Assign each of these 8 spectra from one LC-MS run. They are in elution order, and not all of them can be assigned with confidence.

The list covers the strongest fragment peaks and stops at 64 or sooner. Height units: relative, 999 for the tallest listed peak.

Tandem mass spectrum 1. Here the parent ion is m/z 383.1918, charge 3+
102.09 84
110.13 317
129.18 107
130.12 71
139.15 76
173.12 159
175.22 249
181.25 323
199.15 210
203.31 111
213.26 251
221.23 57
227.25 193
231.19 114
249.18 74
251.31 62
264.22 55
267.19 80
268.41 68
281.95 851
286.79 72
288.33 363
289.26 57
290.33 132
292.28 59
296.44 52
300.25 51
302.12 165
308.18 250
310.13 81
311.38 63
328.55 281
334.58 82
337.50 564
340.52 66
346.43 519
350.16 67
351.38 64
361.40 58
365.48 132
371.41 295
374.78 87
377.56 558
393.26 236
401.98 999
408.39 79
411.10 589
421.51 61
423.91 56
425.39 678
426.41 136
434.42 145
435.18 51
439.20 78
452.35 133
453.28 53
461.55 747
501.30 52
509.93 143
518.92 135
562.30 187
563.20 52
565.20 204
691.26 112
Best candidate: SEEEAQKAQK
Reliability: low, 45%
Also possible: none
Peak labels: 346.43 (y3), 302.12 (y5^2+), 501.30 (b9^2+), 199.15 (b2-18), 337.50 (y6^2+ or b6^2+), 401.98 (y7^2+ or b7^2+), 377.56 (p-18^3+)

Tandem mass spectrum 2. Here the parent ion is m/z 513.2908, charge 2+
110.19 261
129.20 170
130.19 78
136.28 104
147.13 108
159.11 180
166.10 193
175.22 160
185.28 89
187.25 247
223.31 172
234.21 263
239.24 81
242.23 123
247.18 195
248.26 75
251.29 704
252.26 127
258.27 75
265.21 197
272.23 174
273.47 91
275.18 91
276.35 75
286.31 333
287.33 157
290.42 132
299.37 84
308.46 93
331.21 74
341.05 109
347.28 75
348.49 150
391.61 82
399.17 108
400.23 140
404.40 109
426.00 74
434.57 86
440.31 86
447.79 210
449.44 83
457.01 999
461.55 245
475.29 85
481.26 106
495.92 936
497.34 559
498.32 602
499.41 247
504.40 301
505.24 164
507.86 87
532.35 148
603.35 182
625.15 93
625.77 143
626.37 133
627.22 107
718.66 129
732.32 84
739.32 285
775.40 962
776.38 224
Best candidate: LHGTSILER
Reliability: fairly high, 90%
Also possible: none
Modifications: none | Elemental formula: C44H76N14O14 | Bonds covered: 3 of 8 | Species: Mus musculus
Peak labels: 175.22 (y1), 775.40 (y7), 457.01 (y8^2+), 251.29 (b2), 399.17 (y3-18), 400.23 (y3-17), 504.40 (p-18^2+), 110.19 (Imm-H), 776.38 (y7 isotope)

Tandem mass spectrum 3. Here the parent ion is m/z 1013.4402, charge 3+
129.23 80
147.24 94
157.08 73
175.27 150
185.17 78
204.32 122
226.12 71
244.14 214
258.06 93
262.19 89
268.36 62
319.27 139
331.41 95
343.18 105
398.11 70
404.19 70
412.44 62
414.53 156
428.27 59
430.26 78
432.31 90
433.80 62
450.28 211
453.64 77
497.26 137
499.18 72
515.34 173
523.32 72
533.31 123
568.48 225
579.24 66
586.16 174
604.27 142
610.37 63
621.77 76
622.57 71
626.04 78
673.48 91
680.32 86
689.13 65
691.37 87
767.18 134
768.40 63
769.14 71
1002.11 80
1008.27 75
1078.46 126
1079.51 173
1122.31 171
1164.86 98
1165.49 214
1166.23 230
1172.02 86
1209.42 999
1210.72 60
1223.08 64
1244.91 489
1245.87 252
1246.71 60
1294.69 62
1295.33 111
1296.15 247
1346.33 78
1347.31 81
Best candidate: SSSSTTASSSPSTVVHSAHSEAADSTEMGDK
Reliability: high, 99%
Also possible: none
Modifications: none | Elemental formula: C119H192N36O55S | Bonds covered: 10 of 30 | Species: Mus musculus
Peak labels: 147.24 (y1), 319.27 (y3), 579.24 (y5), 680.32 (y6), 1078.46 (y21^2+), 1122.31 (y22^2+), 1165.49 (y23^2+), 1209.42 (y24^2+), 1244.91 (y25^2+), 1008.27 (b21^2+), 129.23 (y1-18), 157.08 (b2-18), 533.31 (b6-18), 604.27 (b7-18), 691.37 (b8-18), 523.32 (a6), 175.27 (b2 or b4^2+), 244.14 (b3-18 or y2-18), 262.19 (y2 or b3), 432.31 (y4-18 or b5-18), 450.28 (y4 or b5), 1295.33 (y26^2+ or b27^2+)

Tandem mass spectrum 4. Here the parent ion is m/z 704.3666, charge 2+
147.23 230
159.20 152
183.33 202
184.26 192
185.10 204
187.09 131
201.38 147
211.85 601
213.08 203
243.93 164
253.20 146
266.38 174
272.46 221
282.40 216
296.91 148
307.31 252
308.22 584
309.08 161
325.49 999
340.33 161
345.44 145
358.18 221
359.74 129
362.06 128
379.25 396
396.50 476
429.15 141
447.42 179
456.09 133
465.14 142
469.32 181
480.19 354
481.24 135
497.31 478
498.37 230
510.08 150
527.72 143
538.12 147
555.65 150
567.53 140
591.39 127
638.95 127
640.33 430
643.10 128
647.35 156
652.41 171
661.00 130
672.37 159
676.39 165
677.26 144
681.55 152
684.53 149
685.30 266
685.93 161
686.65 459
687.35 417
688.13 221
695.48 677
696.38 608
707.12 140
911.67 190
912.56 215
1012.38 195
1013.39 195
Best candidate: NPLATPEGTGPTPR
Reliability: high, 99%
Also possible: none
Modifications: none | Elemental formula: C60H98N18O21 | Bonds covered: 6 of 13 | Species: Mus musculus
Peak labels: 685.30 (y7), 911.67 (y9), 1012.38 (y10), 647.35 (y13^2+), 211.85 (b2), 325.49 (b3), 396.50 (b4), 497.31 (b5), 307.31 (b3-18), 308.22 (b3-17), 379.25 (b4-17), 480.19 (b5-17), 469.32 (a5), 695.48 (p-18^2+), 481.24 (b5-17 isotope)

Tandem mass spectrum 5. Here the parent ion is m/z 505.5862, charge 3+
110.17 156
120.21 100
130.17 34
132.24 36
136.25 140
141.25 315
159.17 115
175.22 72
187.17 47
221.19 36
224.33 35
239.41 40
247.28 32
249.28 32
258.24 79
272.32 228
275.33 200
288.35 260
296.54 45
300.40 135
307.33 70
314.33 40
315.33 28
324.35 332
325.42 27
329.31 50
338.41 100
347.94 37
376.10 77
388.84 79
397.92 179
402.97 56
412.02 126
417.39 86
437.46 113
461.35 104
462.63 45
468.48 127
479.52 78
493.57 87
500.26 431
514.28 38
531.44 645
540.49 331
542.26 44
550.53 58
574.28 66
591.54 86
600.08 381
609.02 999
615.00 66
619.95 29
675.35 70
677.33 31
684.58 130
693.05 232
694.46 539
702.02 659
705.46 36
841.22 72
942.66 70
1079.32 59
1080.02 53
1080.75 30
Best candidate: ESAPGSFFTRYPR
Reliability: fairly high, 85%
Also possible: none
Modifications: none | Elemental formula: C69H99N19O20 | Bonds covered: 6 of 12 | Species: Mus musculus
Peak labels: 175.22 (y1), 272.32 (y2), 591.54 (y4), 493.57 (y7^2+), 288.35 (b3), 540.49 (b10^2+), 574.28 (y4-17), 675.35 (y5-17), 684.58 (y12-18^2+), 412.02 (b8^2+ or y6-17^2+), 120.21 (Imm-F), 136.25 (Imm-Y)

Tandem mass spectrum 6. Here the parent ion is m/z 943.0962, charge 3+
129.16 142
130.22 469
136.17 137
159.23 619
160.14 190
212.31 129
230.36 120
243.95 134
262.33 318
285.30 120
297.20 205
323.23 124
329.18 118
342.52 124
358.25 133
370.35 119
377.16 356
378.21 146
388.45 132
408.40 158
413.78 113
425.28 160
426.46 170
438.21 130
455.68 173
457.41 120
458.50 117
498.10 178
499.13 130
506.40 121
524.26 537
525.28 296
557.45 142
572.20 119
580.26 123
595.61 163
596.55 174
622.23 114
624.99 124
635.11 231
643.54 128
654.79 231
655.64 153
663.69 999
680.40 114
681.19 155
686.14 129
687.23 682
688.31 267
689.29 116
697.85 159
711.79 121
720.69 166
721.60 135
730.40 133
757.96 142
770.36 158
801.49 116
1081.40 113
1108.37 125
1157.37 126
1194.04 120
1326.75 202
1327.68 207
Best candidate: VDQNDNTSLQWSNPAQQTLYFDDK
Reliability: fairly high, 90%
Also possible: none
Modifications: none | Elemental formula: C122H179N33O45 | Bonds covered: 9 of 23
Peak labels: 262.33 (y2), 377.16 (y3), 524.26 (y4), 687.23 (y5), 1157.37 (y9), 663.69 (y11^2+), 720.69 (y12^2+), 457.41 (b4), 572.20 (b5), 129.16 (y1-18), 770.36 (b7-17), 686.14 (b6 or b12-18^2+), 136.17 (Imm-Y), 159.23 (Imm-W), 688.31 (y5 isotope)

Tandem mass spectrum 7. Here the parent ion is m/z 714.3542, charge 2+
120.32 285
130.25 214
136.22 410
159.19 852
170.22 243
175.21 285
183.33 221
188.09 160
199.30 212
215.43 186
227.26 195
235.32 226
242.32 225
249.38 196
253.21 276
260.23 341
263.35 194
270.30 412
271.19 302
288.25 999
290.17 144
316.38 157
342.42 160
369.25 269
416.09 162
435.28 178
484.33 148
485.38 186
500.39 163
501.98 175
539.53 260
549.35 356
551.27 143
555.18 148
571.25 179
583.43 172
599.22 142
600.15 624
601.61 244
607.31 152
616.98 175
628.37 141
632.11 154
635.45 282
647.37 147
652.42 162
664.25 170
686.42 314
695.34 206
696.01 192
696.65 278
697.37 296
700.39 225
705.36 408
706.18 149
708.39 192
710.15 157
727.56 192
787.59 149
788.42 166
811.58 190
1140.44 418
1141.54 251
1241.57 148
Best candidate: WTVDDVYNFIR
Reliability: high, 99%
Also possible: none
Modifications: none | Elemental formula: C67H94N16O19 | Bonds covered: 5 of 10 | Species: Mus musculus
Peak labels: 175.21 (y1), 435.28 (y3), 549.35 (y4), 811.58 (y6), 1241.57 (y10), 695.34 (y5-17), 369.25 (b3-18), 484.33 (b4-18), 599.22 (b5-18), 260.23 (a2), 270.30 (y2-18 or b2-18), 288.25 (y2 or b2), 1140.44 (y9 or b9), 705.36 (p-18^2+), 120.32 (Imm-F), 136.22 (Imm-Y)

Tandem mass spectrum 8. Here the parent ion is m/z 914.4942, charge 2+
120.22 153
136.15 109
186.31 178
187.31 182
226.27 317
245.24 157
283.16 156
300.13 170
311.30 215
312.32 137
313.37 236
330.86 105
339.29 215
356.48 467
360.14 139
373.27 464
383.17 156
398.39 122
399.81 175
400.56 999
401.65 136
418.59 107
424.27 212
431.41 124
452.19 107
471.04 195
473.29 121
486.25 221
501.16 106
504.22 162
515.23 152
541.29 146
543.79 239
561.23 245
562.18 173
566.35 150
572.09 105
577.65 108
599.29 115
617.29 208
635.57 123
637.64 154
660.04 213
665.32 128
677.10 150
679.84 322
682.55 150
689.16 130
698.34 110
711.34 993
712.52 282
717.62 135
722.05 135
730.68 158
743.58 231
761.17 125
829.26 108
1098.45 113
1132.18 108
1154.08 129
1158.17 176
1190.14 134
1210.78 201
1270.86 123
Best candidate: WADLMLVAPLDANTLGK
Reliability: fairly high, 90%
Also possible: none
Modifications: none | Elemental formula: C83H134N20O24S | Bonds covered: 5 of 16 | Species: Mus musculus
Peak labels: 1098.45 (y11), 373.27 (b3), 486.25 (b4), 617.29 (b5), 829.26 (b7), 300.13 (y3-17), 515.23 (y5-17), 599.29 (b5-18)

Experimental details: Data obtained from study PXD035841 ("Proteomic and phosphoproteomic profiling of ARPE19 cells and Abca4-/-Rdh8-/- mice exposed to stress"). The study's record names Homo sapiens and Mus musculus. Recorded for this sample: genotype: Abca4-/-Rdh8-/- double knockout; material: retina. Digestion: trypsin. Spectra were recorded on Orbitrap Fusion Lumos using HCD fragmentation. Fragment m/z values are accurate only to about 0.5.